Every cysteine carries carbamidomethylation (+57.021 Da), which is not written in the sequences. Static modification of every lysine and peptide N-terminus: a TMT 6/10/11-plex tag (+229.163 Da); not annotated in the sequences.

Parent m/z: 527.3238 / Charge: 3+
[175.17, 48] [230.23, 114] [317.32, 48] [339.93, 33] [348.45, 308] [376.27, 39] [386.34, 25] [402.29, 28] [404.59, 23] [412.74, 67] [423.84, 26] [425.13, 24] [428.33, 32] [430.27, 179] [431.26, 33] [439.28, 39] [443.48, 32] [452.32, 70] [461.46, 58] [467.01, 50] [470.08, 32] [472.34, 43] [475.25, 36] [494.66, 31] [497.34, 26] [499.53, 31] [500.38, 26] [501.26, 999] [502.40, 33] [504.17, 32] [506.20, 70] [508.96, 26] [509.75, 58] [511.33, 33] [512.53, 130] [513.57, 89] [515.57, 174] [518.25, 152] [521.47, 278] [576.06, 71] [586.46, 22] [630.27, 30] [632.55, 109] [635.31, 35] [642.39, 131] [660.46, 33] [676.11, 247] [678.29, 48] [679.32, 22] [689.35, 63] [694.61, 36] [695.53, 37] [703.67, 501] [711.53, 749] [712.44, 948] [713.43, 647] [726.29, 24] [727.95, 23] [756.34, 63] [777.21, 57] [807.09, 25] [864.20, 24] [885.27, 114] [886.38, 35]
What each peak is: y1 at 175.17; y3^2 at 348.45; a2 at 402.29; y4^2 at 412.74; b2 at 430.27; b2 isotope at 431.26; a3 at 501.26; p-18^3 at 521.47; y8^2 at 632.55; b4 at 642.39; b8^2 at 703.67; b5 at 756.34; b6 at 885.27; b6 isotope at 886.38
Rank 1: SIVLNEYKR (almost certain, 98%)
PTMs: only the fixed ones
Chemical formula: C66[13C]8H124N16[15N]2O19
Calculated monoisotopic mass: 1578.9499 Da
Error: -0.2 ppm
Matched intensity: 38%
Bond coverage: 6 of 8
Protein match: Polyribonucleotide nucleotidyltransferase 1, mitochondrial (PNPT1, Q8TCS8)
Protein positions: 350-358
Protein's organism: Homo sapiens
Observed mass: 1578.950 Da
Residues whose order the peaks leave open: V3-L4, Y7-K8

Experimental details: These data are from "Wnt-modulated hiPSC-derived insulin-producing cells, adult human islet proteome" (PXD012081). Sampled organism(s): Homo sapiens. Conditions of this sample: run type: fraction series; material: hiPSC-derived pancreatic endocrine cells and adult pancreatic islets (mixed in TMT pool); extract: basic pH reversed-phase peptide fraction. Protease for the digest: trypsin. Mass spectrometer Orbitrap Fusion, fragmentation CID. Fragment masses are of low resolution, good to about 0.5 m/z.